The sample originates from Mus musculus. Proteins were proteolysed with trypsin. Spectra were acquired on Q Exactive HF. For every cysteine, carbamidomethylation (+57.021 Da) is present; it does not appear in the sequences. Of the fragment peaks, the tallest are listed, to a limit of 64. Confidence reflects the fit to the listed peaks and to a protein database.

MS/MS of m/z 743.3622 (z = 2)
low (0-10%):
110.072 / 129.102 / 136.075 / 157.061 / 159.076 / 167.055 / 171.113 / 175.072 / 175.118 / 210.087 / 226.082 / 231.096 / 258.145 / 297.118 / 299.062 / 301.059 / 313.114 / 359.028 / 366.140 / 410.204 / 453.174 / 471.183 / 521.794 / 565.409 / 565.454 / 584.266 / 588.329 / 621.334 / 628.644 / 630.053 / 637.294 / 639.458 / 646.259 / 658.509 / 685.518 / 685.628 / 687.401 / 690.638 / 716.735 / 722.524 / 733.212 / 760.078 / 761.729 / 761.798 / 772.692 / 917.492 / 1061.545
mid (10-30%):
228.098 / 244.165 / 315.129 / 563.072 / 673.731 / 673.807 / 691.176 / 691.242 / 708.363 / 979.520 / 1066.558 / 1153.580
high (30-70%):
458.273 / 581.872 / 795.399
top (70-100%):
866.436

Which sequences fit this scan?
{"ASSSSSIASSYPVSR": "firm, 99%"}

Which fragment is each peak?
Imm-Y (136.075), internal SS-H2O (157.061), b_2 (159.076), internal SS (175.072), y_1 (175.118), b_3-H2O (228.098), b_4-H2O (315.129), y_4 (458.273), y_5 (621.334), y_6 (708.363), y_7 (795.399), y_8 (866.436), y_9 (979.520), y_10 (1066.558), y_11 (1153.580)

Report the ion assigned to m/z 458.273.
Ion y_4 is the peak at m/z 458.273: the last 4 residues (PVSR), charge 1+.

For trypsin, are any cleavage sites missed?
There are none.